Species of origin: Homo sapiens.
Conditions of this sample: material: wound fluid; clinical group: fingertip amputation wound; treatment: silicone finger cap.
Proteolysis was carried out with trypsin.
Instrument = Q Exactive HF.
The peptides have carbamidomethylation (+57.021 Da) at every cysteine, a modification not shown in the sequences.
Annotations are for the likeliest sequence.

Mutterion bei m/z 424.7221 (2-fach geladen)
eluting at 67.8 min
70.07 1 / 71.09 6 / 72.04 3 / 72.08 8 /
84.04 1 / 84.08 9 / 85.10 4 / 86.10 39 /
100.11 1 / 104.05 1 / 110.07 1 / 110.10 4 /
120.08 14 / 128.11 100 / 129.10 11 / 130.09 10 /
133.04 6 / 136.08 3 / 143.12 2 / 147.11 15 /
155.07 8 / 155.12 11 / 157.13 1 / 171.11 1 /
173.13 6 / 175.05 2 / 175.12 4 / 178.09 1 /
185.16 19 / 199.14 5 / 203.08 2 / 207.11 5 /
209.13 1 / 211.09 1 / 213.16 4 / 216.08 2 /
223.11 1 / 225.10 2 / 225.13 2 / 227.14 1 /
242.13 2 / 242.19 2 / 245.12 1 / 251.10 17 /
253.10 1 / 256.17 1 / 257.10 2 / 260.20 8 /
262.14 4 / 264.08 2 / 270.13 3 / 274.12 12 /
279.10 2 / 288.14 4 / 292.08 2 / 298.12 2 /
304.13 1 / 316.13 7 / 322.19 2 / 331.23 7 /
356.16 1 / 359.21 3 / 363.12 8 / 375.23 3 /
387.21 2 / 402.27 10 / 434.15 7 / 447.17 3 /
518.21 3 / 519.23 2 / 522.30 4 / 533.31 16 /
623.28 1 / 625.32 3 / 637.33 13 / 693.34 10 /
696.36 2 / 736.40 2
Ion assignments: 147.11 (y1 +K); 260.20 (y2 +L); 331.23 (y3 +A); 402.27 (y4 +A); 533.31 (y5 +M); 693.34 (y6 +C); 316.13 (b2 +(ac)-LC); 447.17 (b3 +M); 518.21 (b4 +A); 129.10 (y1-H2O); 130.09 (y1-NH3); 242.19 (y2-H2O); 298.12 (b2-H2O); 128.11 (a1); 288.14 (a2); 203.08 (internal MA); 256.17 (internal AAL); 264.08 (internal CM-CO); 274.12 (internal MAA); 292.08 (internal CM); 363.12 (internal CMA); 387.21 (internal MAAL); 434.15 (internal CMAA); 84.08 (K-NH3 immonium); 86.10 (L/I immonium); 104.05 (M immonium); 133.04 (C(cam) immonium)
Proposed peptide: (ac)-LCMAALK, 90%
Calculated monoisotopic mass: 847.4296 Da; Bonds covered: 6 of 6; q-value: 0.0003; Precursor neutral mass: 847.430 Da; Order taken from the database: none